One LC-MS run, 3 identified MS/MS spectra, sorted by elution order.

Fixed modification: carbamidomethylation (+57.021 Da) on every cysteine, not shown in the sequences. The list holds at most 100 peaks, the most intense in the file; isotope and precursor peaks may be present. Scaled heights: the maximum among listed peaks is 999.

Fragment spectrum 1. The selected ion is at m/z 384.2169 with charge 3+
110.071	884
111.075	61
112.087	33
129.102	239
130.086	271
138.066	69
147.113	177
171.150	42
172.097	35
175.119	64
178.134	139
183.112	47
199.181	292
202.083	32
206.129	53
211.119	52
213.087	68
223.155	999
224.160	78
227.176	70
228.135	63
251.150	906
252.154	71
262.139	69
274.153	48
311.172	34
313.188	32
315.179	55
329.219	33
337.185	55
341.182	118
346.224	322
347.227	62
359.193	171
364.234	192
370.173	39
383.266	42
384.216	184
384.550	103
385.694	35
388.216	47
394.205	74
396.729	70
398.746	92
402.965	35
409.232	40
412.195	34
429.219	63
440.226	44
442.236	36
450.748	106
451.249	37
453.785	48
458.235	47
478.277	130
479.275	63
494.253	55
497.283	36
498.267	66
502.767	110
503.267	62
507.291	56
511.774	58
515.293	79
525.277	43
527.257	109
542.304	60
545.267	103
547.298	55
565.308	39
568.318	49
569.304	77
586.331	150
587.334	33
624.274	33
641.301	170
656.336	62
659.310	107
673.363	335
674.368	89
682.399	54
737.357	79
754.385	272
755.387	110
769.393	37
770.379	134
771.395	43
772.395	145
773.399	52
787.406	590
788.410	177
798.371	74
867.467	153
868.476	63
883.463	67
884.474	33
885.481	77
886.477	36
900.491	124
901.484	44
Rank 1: HLLNSARPDK (secure, 99%)
Formula: C49H83N17O15 | Calculated monoisotopic mass: 1149.6255 Da | Explained intensity: 75% | Protein's organism: Homo sapiens | Measured neutral mass: 1149.629 Da | Residues the ladder does not order: none
Marked peaks:
110.071: H immonium
111.075: H immonium 13C
112.087: R-NH3 immonium
129.102: y1-H2O
130.086: y1-NH3
147.113: y1
199.181: int(LL-CO)
202.083: int(NS)
213.087: int(PD)
223.155: a2
224.160: a2 13C
227.176: int(LL)
228.135: int(LN)
251.150: b2
252.154: b2 13C
262.139: y2
274.153: b5-H2O++
315.179: int(SAR)
337.185: y6++
341.182: y3-H2O
346.224: b3-H2O
347.227: b3-H2O 13C
359.193: y3
364.234: b3
384.216: p+++
384.550: p+++ 13C
388.216: b7-NH3++
394.205: y7++
396.729: b7++
429.219: int(NSAR)
440.226: int(ARPD)
442.236: y8-NH3++
450.748: y8++
451.249: y8++ 13C
478.277: b4
494.253: b9-NH3++
497.283: y4-H2O
498.267: y4-NH3
502.767: b9++
503.267: b9++ 13C
507.291: y9++
515.293: y4
547.298: b5-H2O
565.308: b5
568.318: y5-H2O
569.304: y5-NH3
586.331: y5
587.334: y5 13C
656.336: y6-NH3
673.363: y6
674.368: y6 13C
769.393: y7-H2O
770.379: y7-NH3
787.406: y7
788.410: y7 13C
883.463: y8-NH3
884.474: y8-NH3 13C
900.491: y8

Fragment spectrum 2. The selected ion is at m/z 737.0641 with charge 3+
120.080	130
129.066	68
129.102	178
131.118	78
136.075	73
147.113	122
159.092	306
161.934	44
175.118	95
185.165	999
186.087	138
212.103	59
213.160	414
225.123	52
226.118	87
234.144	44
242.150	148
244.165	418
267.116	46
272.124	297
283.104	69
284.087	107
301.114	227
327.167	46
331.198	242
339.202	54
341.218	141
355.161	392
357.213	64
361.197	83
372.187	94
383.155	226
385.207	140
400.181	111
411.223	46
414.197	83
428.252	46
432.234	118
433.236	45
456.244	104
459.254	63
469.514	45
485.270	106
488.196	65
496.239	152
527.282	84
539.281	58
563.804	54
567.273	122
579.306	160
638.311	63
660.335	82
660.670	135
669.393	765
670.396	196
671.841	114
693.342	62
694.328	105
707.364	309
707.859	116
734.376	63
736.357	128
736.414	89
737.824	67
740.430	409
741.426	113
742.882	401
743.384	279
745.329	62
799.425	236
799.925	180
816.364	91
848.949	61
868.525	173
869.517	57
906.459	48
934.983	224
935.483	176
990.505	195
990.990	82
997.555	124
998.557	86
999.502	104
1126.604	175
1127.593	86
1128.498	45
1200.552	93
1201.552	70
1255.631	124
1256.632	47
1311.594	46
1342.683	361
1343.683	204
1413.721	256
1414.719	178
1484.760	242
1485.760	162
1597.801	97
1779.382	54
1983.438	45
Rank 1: VLQGDVLAASEEEKAPIQSPK (secure, 99%)
Formula: C96H161N25O34 | Calculated monoisotopic mass: 2208.1638 Da | Explained intensity: 63% | Protein's organism: Homo sapiens | Measured neutral mass: 2208.170 Da | Residues the ladder does not order: V1-L2, G4-V6, S10-E11, P16-I17
Marked peaks:
129.102: y1-H2O
147.113: y1
185.165: a2
186.087: int(QG)
213.160: b2
242.150: int(LQ)
244.165: y2
272.124: int(GDV)
301.114: int(QGD)
331.198: y3
339.202: int(PIQ)
341.218: b3
385.207: int(GDVL)
400.181: int(QGDV)
414.197: int(LQGD)
459.254: y4
496.239: b5-NH3
563.804: y10++
669.393: y6
670.396: y6 13C
671.841: y12++
707.364: y13++
734.376: y14-NH3++
740.430: y7
742.882: y14++
743.384: y14++ 13C
799.425: y15++
799.925: y15++ 13C
868.525: y8
934.983: y18++
935.483: y18++ 13C
990.505: y19-NH3++
1126.604: y10
1342.683: y12
1343.683: y12 13C
1413.721: y13
1414.719: y13 13C
1484.760: y14
1485.760: y14 13C

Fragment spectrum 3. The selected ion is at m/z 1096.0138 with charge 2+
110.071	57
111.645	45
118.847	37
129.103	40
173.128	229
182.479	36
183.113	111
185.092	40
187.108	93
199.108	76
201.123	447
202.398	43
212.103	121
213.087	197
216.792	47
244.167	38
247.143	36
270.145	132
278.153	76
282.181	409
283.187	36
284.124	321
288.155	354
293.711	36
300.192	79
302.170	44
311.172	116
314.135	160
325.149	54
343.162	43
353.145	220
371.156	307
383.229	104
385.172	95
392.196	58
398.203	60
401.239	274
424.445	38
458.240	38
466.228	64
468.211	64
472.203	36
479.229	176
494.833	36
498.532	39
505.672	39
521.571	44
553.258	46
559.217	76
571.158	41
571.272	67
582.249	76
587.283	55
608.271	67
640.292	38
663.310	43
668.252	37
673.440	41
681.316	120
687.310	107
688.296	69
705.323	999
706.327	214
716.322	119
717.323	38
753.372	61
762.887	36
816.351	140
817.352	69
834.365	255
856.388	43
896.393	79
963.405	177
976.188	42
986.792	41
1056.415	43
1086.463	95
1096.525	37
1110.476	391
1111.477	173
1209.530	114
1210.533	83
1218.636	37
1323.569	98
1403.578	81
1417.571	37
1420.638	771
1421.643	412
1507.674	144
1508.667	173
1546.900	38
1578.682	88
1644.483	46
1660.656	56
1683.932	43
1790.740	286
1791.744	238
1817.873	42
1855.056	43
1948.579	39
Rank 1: ISVTPDASPNVFEEPESNMK (secure, 99%)
Formula: C94H147N23O35S | Calculated monoisotopic mass: 2190.0151 Da | Explained intensity: 73% | Protein's organism: Homo sapiens | Measured neutral mass: 2190.013 Da | Residues the ladder does not order: I1-S2, P5-A7, P9-V11, M19-K20
Marked peaks:
129.103: y1-H2O
173.128: a2
183.113: b2-H2O
185.092: int(SP)
187.108: int(SV)
199.108: int(TP)
201.123: b2
212.103: int(PN)
213.087: int(PD)
247.143: int(VF)
270.145: int(SVT-H2O)
278.153: y2
282.181: b3-H2O
283.187: b3-H2O 13C
284.124: int(PDA)
288.155: int(SVT)
300.192: b3
311.172: int(PNV)
314.135: int(TPD)
371.156: int(PDAS)
383.229: b4-H2O
385.172: int(TPDA)
392.196: y3
398.203: int(SPNV)
401.239: b4
458.240: int(PNVF)
468.211: int(PDASP)
479.229: y4
559.217: int(PESNM)
582.249: int(PDASPN)
587.283: int(PNVFE)
608.271: y5
687.310: y6-H2O
688.296: y6-NH3
705.323: y6
706.327: y6 13C
716.322: int(PNVFEE)
717.323: int(PNVFEE) 13C
753.372: b8-H2O
816.351: y7-H2O
817.352: y7-H2O 13C
834.365: y7
963.405: y8
1110.476: y9
1111.477: y9 13C
1420.638: y12
1421.643: y12 13C
1507.674: y13
1508.667: y13 13C

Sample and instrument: Sample source (organism): Homo sapiens. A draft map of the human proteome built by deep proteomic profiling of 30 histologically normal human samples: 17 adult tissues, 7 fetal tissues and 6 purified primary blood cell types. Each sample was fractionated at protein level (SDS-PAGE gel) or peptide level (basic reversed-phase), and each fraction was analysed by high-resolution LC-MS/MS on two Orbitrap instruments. Sample conditions: clinical group: histologically normal; time: adult; material: B cells; extract: basic reversed-phase peptide fractionation; method: basic reversed-phase fractionation, LTQ Orbitrap Elite; fraction: 05. The peptide ions were fragmented by HCD.